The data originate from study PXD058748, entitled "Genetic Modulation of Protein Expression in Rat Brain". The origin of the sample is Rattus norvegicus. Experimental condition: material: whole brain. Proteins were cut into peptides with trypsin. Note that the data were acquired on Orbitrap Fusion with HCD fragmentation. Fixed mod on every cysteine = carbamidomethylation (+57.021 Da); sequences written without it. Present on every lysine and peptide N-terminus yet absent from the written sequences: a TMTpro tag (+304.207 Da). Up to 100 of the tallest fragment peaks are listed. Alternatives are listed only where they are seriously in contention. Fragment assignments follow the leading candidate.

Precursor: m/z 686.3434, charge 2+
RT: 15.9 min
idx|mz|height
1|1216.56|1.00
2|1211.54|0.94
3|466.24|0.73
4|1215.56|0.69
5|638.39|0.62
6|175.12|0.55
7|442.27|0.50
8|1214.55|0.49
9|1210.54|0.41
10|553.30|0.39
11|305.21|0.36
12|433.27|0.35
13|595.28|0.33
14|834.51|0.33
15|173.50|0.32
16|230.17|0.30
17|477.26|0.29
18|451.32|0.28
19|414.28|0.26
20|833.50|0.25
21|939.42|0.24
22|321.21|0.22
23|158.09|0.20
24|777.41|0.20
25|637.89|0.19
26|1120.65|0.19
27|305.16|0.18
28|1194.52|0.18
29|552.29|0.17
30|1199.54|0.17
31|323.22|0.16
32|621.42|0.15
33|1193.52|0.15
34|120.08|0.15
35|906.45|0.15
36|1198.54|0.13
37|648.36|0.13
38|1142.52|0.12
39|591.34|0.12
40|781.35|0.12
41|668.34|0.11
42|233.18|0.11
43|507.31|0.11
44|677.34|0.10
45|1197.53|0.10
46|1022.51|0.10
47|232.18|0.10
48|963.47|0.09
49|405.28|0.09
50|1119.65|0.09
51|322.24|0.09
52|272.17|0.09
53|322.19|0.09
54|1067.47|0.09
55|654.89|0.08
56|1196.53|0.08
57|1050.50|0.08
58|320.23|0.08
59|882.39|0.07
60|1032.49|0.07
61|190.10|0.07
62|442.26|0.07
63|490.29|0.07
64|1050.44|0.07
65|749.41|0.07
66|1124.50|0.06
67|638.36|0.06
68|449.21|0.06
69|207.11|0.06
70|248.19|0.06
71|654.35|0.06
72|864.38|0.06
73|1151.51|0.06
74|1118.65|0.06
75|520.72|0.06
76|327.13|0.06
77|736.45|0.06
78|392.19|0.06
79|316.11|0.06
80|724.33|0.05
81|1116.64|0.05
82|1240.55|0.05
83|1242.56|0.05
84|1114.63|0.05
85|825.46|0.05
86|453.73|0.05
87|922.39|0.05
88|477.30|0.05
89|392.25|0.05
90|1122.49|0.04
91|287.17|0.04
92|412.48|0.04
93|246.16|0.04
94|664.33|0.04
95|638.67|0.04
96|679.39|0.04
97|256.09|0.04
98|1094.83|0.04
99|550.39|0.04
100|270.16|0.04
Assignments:
ion	m/z
y1	175.12
y2	322.19
y4	466.24
y5	595.28
y6	724.33
y7	781.35
y8	882.39
y9	939.42
b1	433.27
b2	490.29
b3	591.34
b4	648.36
b5	777.41
b6	906.45
b7	963.47
b8	1050.50
y1-NH3	158.09
y2-NH3	305.16
y3-NH3	392.19
y4-NH3	449.21
y8-H2O	864.38
y9-NH3	922.39
b8-H2O	1032.49
a1	405.28
a5	749.41
a8	1022.51
parent-H2O²⁺	677.34
int GEE	316.11
F immonium	120.08
whole tag	305.21
What it could be: {"QGTGEEGSFR": "almost certain, 99%"}
Mods: only the fixed ones | Mass error: -2.1 ppm | Cleavages seen: 9 of 9 | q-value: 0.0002 | Species: Rattus norvegicus | Precursor neutral mass: 1370.672 Da | Order not fixed by the main ion series: none